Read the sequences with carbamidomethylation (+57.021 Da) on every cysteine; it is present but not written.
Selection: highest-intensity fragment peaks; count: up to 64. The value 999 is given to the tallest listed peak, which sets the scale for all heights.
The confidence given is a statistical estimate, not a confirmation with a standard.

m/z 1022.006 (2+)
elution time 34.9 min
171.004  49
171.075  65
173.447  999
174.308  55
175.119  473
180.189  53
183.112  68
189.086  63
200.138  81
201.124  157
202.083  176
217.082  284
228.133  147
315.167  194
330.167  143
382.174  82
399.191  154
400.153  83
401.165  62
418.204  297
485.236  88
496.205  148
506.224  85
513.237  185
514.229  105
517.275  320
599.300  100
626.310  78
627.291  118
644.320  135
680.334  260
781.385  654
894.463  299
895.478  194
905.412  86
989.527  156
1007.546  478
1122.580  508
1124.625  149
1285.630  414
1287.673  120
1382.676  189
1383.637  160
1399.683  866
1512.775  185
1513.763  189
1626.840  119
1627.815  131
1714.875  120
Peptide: TDISNINYDLITYVQDR
Assignment confidence: confident
Modified residues: none; Calculated mass: 2041.9956 Da; Backbone bonds with an ion: 14 of 16; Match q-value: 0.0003; Protein match: dTDP-glucose 4,6-dehydratase (rfbB, D5RFF1); Order not shown by the fragments: T1-D2, Q15-D16
Marked peaks:
171.004  49 ?
171.075  65 ?
173.447  999 ?
174.308  55 ?
175.119  473 y1
180.189  53 ?
183.112  68 internal IS-H2O
189.086  63 a2
200.138  81 internal NI-CO
201.124  157 internal IS
202.083  176 internal SN
217.082  284 b2
228.133  147 internal NI
315.167  194 internal ISN
330.167  143 b3
382.174  82 ?
399.191  154 b4-H2O
400.153  83 ?
401.165  62 ?
418.204  297 y3
485.236  88 ?
496.205  148 ?
506.224  85 internal INYD
513.237  185 b5-H2O
514.229  105 ?
517.275  320 y4
599.300  100 ?
626.310  78 b6-H2O
627.291  118 b6-NH3
644.320  135 b6
680.334  260 y5
781.385  654 y6
894.463  299 y7
895.478  194 ?
905.412  86 ?
989.527  156 y8-H2O
1007.546  478 y8
1122.580  508 y9
1124.625  149 ?
1285.630  414 y10
1287.673  120 ?
1382.676  189 y11-NH3
1383.637  160 ?
1399.683  866 y11
1512.775  185 y12
1513.763  189 ?
1626.840  119 y13
1627.815  131 ?
1714.875  120 ?

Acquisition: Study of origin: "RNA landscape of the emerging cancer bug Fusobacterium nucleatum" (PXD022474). The sample derives from Fusobacterium nucleatum subsp. nucleatum ATCC 23726. Conditions of this sample: strain: ATCC 23726. Digested with trypsin. The instrument in this experiment was Orbitrap Fusion; ions were fragmented by HCD.